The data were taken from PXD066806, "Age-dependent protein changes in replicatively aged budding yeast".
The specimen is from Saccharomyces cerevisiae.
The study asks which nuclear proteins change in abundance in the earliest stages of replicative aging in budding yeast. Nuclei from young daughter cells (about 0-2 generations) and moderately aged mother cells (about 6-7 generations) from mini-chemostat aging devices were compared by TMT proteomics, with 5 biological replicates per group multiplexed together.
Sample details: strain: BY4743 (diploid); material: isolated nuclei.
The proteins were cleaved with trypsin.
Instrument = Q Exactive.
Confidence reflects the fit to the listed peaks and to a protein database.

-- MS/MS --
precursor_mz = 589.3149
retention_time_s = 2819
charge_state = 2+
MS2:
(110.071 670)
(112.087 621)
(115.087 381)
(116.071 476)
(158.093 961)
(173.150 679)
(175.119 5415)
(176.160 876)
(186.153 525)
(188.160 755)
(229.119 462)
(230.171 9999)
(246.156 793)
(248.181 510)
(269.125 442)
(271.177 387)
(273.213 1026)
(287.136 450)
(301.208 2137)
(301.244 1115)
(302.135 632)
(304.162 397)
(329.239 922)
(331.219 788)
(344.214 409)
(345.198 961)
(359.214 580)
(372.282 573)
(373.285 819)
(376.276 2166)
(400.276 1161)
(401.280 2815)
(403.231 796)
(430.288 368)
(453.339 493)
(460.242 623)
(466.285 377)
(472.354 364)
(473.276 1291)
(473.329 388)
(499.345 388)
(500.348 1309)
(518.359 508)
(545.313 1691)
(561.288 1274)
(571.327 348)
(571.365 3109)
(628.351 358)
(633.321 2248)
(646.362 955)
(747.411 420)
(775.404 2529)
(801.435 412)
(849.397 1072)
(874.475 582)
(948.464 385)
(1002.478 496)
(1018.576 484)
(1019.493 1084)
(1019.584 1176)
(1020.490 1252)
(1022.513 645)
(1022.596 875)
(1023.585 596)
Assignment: (+229.16)-VTDTEVER, 0.99
Modified residues: a TMT 6/10/11-plex tag on the N-terminus | Chemical formula: C46[13C]4H85N12[15N]O19 | Mass error: -3.1 ppm | Share of listed intensity explained: 44% | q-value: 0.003 | Taxon: Saccharomyces cerevisiae | Order taken from the database: none
Ions assigned: {"y1+": 175.119, "y2+": 304.162, "y3+": 403.231, "y5+": 633.321, "y7+": 849.397, "b1+": 329.239, "b2+": 430.288, "b3+": 545.313, "b4+": 646.362, "b5+": 775.404, "b6+": 874.475, "y1-NH3+": 158.093, "y2-NH3+": 287.136, "b4-H2O+": 628.351, "a1+": 301.244, "a5+": 747.411, "immonium R-NH3": 112.087, "cleaved tag": 230.171}